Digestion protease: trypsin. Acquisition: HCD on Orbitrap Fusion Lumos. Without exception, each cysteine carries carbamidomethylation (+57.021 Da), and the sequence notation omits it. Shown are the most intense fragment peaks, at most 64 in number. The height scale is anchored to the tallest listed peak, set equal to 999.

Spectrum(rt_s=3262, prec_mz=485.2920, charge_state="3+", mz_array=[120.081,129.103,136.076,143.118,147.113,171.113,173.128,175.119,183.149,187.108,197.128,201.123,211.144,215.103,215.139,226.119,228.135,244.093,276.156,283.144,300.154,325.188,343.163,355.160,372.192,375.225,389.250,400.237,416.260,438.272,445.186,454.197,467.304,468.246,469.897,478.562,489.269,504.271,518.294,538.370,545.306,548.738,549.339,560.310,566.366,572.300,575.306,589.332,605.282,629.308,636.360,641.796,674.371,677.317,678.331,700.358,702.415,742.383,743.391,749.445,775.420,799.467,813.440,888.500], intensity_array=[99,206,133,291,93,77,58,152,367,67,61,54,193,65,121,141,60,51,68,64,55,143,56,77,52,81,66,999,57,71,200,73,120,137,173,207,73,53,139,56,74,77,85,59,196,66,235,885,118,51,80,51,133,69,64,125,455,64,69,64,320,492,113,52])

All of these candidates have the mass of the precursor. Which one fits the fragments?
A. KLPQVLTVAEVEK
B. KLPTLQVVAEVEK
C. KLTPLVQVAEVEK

A, KLPQVLTVAEVEK. Count the b and y ions that match: 10 for A, 6 for B and 6 for C.

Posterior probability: 0.99
Peak assignments: 129.103 y1-H2O, 147.113 y1, 276.156 y2, 375.225 y3, 467.304 b4, 504.271 y4, 538.370 a5, 549.339 b5-NH3, 566.366 b5, 575.306 y5, 674.371 y6, 775.420 y7, 888.500 y8